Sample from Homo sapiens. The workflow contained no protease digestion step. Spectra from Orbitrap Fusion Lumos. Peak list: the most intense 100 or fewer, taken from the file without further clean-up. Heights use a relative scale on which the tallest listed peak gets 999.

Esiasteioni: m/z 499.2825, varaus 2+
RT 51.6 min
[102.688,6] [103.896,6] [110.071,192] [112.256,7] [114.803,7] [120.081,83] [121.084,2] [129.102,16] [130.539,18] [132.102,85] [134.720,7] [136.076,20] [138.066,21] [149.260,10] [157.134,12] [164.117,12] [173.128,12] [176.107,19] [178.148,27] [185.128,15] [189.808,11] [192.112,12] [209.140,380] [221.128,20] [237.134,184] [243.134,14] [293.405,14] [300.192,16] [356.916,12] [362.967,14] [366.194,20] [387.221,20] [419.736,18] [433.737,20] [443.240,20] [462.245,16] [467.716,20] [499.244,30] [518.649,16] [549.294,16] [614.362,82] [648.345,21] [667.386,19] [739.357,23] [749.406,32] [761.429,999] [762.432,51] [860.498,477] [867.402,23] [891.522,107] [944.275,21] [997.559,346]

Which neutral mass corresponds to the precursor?
M = (m/z − 1.00728) × 2 = 996.550 Da.

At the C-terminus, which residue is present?
L/I, that is, leucine or isoleucine.

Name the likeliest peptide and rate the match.
HVFARSPAL
Probability: 0.99

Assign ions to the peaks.
761.429: y7, 860.498: y8, 209.140: a2, 997.559: parent, 110.071: H immonium, 237.134: b2, 132.102: y1, 120.081: F immonium, 614.362: y6, 762.432: y7 M+1, 433.737: b8 2+, 366.194: b3-H2O, 387.221: y4, 462.245: int FARS, 300.192: y3, 185.128: y2-H2O, 121.084: F immonium M+1

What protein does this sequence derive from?
Small ribosomal subunit protein mS39 (PTCD3, Q96EY7), residues 346 to 354.

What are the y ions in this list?
y1, y3, y4, y6, y7 and y8.

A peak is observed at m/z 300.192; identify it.
m/z 300.192 is due to y3, that is, the last 3 residues (PAL), charge 1+.

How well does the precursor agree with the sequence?
From the calculated m/z, 499.2825, an error of -0.1 ppm follows.